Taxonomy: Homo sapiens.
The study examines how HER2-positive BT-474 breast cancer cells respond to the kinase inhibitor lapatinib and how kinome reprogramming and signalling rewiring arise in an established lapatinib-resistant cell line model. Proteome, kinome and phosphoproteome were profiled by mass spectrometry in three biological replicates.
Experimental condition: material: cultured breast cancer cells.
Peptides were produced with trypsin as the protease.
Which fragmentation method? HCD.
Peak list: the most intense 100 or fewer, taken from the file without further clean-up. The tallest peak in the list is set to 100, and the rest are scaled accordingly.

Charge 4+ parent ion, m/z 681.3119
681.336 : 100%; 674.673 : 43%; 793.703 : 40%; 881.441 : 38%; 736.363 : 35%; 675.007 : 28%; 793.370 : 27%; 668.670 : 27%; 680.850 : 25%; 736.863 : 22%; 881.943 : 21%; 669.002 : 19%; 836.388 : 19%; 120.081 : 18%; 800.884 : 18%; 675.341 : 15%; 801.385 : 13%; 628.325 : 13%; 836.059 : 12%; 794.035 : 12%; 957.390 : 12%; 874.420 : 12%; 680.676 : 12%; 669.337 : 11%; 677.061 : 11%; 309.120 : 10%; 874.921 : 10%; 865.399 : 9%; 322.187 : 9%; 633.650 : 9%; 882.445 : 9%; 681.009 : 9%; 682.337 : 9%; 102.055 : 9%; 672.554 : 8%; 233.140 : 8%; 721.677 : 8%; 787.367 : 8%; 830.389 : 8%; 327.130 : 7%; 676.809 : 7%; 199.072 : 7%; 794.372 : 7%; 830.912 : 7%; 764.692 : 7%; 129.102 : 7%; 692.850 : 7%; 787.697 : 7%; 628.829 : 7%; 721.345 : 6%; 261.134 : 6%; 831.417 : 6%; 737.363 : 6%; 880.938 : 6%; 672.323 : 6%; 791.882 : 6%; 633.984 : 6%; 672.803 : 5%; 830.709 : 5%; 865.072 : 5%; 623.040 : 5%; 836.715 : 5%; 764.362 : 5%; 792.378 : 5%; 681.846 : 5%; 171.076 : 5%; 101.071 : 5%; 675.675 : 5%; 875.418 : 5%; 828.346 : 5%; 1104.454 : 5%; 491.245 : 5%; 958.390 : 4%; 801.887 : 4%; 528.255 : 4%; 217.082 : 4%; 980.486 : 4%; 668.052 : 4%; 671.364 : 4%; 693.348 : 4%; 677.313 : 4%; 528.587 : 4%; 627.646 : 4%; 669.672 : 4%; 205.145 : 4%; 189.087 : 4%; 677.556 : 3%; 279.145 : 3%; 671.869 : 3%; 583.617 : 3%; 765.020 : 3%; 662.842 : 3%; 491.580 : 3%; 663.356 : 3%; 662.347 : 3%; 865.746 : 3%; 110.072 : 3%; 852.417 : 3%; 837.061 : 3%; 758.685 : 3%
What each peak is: 852.42 -> y6 | 980.49 -> y7 +Q | 628.33 -> y9²⁺ +FK | 692.85 -> y10²⁺ +E | 736.36 -> y11²⁺ +S | 491.25 -> y11³⁺ | 800.88 -> y12²⁺ +E | 874.42 -> y13²⁺ +F | 721.35 -> y16³⁺ +REE | 764.36 -> y17³⁺ +E | 793.37 -> y18³⁺ +S | 836.06 -> y19³⁺ +Q | 865.07 -> y20³⁺ +S | 217.08 -> b2 +ES | 129.10 -> y1-H2O | 791.88 -> y12-H2O²⁺ | 199.07 -> b2-H2O | 327.13 -> b3-H2O | 828.35 -> b7-H2O | 957.39 -> b8-H2O | 1104.45 -> b9-H2O | 102.06 -> a1 | 189.09 -> a2 | 676.81 -> precursor-H2O⁴⁺ | 677.06 -> precursor-NH3⁴⁺ | 101.07 -> immonium Q | 120.08 -> immonium F | 491.58 -> y11³⁺ isotope | 628.83 -> y9²⁺ isotope | 677.31 -> precursor-NH3⁴⁺ isotope | 693.35 -> y10²⁺ isotope | 721.68 -> y16³⁺ isotope | 736.86 -> y11²⁺ isotope | 737.36 -> y11²⁺ 2nd isotope | 764.69 -> y17³⁺ isotope | 765.02 -> y17³⁺ 2nd isotope | 792.38 -> y12-H2O²⁺ isotope | 793.70 -> y18³⁺ isotope | 794.04 -> y18³⁺ 2nd isotope | 794.37 -> y18³⁺ 3rd isotope | 801.39 -> y12²⁺ isotope | 801.89 -> y12²⁺ 2nd isotope | 836.39 -> y19³⁺ isotope | 836.72 -> y19³⁺ 2nd isotope | 865.40 -> y20³⁺ isotope | 874.92 -> y13²⁺ isotope | 875.42 -> y13²⁺ 2nd isotope | 958.39 -> b8-H2O isotope
Sequences that fit:
  ESQSEREEFESEFKQQYEREK (99%)
PTMs: none
Formula: C115H172N32O45
Monoisotopic mass: 2721.2154 Da
Precursor error: +1.1 ppm
Explained intensity: 45%
Bond coverage: 12 of 20
Protein: Serine/threonine-protein kinase MRCK alpha (CDC42BPA, Q5VT25)
Position in protein: 749-769
Species: Homo sapiens
Precursor neutral mass: 2721.218 Da
Residues the ladder does not order: R6-E8, F13-K14, Q16-K21